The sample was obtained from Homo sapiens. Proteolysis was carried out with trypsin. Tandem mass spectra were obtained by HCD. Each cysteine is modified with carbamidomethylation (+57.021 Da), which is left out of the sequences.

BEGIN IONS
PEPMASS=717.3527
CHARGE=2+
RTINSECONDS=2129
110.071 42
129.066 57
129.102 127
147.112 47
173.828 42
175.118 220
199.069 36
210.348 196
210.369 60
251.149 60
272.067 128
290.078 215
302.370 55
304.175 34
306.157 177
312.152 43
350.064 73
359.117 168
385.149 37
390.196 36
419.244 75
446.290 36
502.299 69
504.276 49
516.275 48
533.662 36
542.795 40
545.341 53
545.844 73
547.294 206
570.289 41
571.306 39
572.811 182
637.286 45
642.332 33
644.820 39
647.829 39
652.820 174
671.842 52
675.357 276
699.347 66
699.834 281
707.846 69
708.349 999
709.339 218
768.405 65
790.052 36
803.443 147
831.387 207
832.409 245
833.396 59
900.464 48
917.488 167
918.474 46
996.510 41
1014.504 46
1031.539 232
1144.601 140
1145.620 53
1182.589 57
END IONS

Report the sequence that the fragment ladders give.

The 2+ precursor at m/z 717.3527 corresponds to a neutral mass of 1432.691 Da.

y series, reading in from the C-terminus, initial value water plus a proton (19.018):
y1 175.118: +156.100 = R
y2 306.157: +131.039 = M
y3 419.244: +113.087 = L/I
y4 547.294: +128.050 = Q
y5 675.357: +128.063 = Q
y6 803.443: +128.086 = K
y7 917.488: +114.045 = N
y8 1031.539: +114.051 = N
Subtracting the last y ion from MH+: 402.16 = an unassigned stretch

What the steps support is [gap 402.16]NNKQQLMR; they leave the rest open. Leu and Ile weigh the same, so both are written L.

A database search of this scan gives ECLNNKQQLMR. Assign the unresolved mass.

402.16 = EC(cam)L (calculated 402.157)
The whole peptide comes to 1432.692 Da, against 1432.691 measured.

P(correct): 99%
Assignments:
ion	m/z
y1	175.12
b2-H2O	272.07
b2	290.08
y2	306.16
b3-H2O	385.15
y3	419.24
y8²⁺	516.28
y4	547.29
y9²⁺	572.81
y10²⁺	652.82
y5	675.36
precursor-H2O²⁺	708.35
y6	803.44
y7-NH3	900.46
y7	917.49
y8-NH3	1014.50
y8	1031.54
y9	1144.60